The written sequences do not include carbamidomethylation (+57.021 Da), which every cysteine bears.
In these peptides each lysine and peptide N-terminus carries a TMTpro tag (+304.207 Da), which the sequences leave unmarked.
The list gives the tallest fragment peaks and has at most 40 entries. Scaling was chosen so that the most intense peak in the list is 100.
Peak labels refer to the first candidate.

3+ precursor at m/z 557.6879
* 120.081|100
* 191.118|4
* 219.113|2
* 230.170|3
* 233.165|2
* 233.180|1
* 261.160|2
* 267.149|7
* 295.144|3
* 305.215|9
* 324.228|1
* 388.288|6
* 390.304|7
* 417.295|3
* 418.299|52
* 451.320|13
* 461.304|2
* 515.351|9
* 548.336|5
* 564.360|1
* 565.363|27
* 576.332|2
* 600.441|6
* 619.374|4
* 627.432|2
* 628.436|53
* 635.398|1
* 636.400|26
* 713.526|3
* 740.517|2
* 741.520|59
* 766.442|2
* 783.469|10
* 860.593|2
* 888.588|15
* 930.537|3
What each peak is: 451.320 (y1 +K), 565.363 (y2 +N), 636.400 (y3 +A), 783.469 (y4 +F), 930.537 (y5 +F), 418.299 (b1 +I), 515.351 (b2 +P), 628.436 (b3 +I), 741.520 (b4 +L), 888.588 (b5 +F), 548.336 (y2-NH3), 619.374 (y3-NH3), 766.442 (y4-NH3), 390.304 (a1), 600.441 (a3), 713.526 (a4), 860.593 (a5), 191.118 (internal FA-CO), 219.113 (internal FA), 233.165 (internal LF-CO), 261.160 (internal LF), 267.149 (internal FF-CO), 295.144 (internal FF), 324.228 (internal PIL), 120.081 (imm. F), 305.215 (whole tag)
Best match: IPILFFANK (firm)
Elemental formula: C70[13C]14H133N13[15N]4O17
Theoretical neutral mass: 1670.0416 Da
Intensity explained: 95%
Cleavages seen: 8 of 8
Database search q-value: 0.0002
Species: Rattus norvegicus
Observed mass: 1670.042 Da
Stretches of unproven order: none

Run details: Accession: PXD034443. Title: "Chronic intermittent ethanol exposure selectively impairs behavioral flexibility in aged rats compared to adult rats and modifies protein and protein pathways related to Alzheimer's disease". Origin (species): Rattus norvegicus. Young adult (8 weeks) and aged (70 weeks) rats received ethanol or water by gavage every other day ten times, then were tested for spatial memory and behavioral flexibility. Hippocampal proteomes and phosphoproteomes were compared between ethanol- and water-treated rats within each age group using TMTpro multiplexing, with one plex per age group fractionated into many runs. Sample details: material: hippocampus; time: young adult (8 weeks old at start); tmt mix: ethanol gavage and water gavage rats; fraction: 11. Enzymatic digestion was performed using trypsin. MS used: Q Exactive HF.